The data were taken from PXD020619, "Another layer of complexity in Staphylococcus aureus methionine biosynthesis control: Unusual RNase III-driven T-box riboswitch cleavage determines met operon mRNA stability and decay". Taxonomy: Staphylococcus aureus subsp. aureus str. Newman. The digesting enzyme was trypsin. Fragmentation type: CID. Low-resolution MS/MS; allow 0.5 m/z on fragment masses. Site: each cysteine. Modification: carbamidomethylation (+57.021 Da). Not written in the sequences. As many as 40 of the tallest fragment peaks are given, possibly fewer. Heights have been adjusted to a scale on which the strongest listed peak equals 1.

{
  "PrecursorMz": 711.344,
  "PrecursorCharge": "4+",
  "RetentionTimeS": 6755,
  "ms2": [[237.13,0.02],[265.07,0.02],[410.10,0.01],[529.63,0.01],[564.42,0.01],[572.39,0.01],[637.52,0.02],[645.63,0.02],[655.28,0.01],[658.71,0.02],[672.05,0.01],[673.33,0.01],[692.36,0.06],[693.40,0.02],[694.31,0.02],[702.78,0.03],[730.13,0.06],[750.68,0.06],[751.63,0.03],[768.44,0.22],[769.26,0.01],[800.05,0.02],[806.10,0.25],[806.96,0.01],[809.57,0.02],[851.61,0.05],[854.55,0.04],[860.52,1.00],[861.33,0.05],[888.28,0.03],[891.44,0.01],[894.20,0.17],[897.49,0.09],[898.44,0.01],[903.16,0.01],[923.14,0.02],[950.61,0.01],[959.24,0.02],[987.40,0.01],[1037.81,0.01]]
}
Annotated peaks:
  692.36 y5
  693.40 y5 iso1
  750.68 y12^2
  768.44 y19^3
  806.10 y20^3
  860.52 y21^3
  923.14 y15^2
Proposed sequence: YTYIDITKDNDNLTDHDLQFIER
Conf.: 0.99
Could also be: -
Chemical formula: C125H188N32O44
Intensity explained: 65%
Bond coverage: 6 of 22
Source protein: Disulfide oxidoreductase (NWMN_0808, A0A0H3KBR1)
Protein's organism: Staphylococcus aureus
Measured neutral mass: 2841.347 Da
Order not shown by the fragments: Y1-T2, D5-K8, D9-D11, N12-L18, Q19-R23